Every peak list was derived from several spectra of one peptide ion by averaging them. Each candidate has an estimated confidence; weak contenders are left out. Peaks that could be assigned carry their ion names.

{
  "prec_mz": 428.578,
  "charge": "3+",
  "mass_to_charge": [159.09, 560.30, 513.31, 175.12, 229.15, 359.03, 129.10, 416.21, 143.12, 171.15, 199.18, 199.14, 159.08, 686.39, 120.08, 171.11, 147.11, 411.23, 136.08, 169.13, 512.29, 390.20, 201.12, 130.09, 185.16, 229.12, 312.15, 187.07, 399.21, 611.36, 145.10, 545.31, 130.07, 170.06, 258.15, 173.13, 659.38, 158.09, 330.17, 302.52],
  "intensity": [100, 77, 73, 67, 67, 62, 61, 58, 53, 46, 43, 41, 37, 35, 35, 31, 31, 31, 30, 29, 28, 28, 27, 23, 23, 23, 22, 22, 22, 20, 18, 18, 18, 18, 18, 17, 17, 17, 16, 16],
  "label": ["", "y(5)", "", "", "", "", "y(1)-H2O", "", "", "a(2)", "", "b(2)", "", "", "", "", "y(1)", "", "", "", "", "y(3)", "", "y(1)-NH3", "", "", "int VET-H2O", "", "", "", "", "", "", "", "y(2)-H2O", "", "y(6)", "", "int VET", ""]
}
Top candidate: VVVETPVGLNEK, 90%
Modifications: none | Elemental formula: C57H98N14O19 | Matched intensity: 27%

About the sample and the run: Sample origin: Escherichia coli. Fragmentation mode: HCD.